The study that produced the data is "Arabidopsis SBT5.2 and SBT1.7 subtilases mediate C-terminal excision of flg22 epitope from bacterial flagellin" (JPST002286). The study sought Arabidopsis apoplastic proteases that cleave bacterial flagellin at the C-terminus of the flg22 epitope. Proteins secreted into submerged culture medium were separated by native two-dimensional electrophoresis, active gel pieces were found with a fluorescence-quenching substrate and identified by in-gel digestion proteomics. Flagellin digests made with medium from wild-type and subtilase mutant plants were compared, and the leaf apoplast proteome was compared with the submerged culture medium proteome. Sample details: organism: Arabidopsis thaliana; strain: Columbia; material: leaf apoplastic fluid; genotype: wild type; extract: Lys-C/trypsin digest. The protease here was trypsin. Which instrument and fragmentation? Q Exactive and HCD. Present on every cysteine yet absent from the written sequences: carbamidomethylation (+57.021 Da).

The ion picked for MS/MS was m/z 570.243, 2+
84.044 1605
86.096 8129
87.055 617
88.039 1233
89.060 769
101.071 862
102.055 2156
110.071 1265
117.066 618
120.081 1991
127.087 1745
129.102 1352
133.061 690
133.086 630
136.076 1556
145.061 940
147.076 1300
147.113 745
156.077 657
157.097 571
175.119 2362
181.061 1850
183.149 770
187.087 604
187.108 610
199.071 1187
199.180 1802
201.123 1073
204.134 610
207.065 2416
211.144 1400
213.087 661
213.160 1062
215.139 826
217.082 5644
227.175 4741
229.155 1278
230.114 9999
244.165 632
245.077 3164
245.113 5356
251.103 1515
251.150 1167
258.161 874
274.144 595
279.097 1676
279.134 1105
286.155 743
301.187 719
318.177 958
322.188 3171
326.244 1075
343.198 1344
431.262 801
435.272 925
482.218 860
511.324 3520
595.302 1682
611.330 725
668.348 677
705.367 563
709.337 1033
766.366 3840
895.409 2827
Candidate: DEEGNCIFR
Match probability: 0.99
Also possible: none close
Modified residues: only the fixed ones | Share of listed intensity explained: 36% | Backbone bonds with an ion: 6 of 8 | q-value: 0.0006 | Neutral mass: 1138.471 Da
Peak assignments: 84.044: imm. E-H2O, 86.096: imm. L/I, 87.055: imm. N, 88.039: a1, 102.055: imm. E, 120.081: imm. F, 175.119: y1, 217.082: a2, 245.077: b2, 322.188: y2, 435.272: y3, 595.302: y4, 766.366: y6, 895.409: y7